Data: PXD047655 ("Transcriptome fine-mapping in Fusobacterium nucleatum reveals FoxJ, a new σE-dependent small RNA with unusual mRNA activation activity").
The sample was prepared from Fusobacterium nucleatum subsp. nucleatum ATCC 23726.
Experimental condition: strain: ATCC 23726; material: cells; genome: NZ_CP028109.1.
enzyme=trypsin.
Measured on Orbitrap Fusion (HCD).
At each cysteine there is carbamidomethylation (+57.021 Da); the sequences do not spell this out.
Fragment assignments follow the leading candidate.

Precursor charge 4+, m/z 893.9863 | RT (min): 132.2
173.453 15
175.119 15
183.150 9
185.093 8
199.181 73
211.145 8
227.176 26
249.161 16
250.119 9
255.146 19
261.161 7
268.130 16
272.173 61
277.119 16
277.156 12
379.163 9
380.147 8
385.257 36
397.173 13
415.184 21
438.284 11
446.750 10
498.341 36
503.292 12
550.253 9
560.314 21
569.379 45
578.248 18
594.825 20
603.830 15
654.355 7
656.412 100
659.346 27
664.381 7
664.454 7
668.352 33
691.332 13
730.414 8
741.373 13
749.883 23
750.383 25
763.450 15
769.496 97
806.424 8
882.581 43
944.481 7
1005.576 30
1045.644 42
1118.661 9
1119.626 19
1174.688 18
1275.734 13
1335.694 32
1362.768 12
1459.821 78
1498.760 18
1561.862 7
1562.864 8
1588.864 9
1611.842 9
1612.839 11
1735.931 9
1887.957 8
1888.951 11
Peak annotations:
175.119 → y1 +R
272.173 → y2 +P
385.257 → y3 +L
498.341 → y4 +L
569.379 → y5 +A
656.412 → y6 +S
769.496 → y7 +L
882.581 → y8 +I
1045.644 → y9 +Y
1174.688 → y10 +E
1275.734 → y11 +T
1362.768 → y12 +S
1459.821 → y13 +P
730.414 → y13^2
1588.864 → y14 +E
1735.931 → y15 +F
227.176 → b2 +II
664.454 → b6
1118.661 → b10
1561.862 → b14
255.146 → y2-NH3
199.181 → a2
183.150 → int. IP-CO
185.093 → int. PS
211.145 → int. IP
249.161 → int. YI-CO
261.161 → int. IF
277.119 → int. FE
277.156 → int. YI
380.147 → int. SEY
415.184 → int. EPST
438.284 → int. PIAR
578.248 → int. PSTEY
664.381 → int. PIARPE
691.332 → int. PSTEYI
1562.864 → b14 iso1
Proposed sequence: IIPIARPEVELNSEYIFEPSTEYILSALLPR
Est. probability: 99%
Other candidates: nothing close
Elemental formula: C166H262N38O49; Theoretical neutral mass: 3571.9178 Da; Explained intensity: 67%; Bonds covered: 19 of 30; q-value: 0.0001; From protein: ATP synthase gamma chain (atpG, D5RBY8); Location: 187-217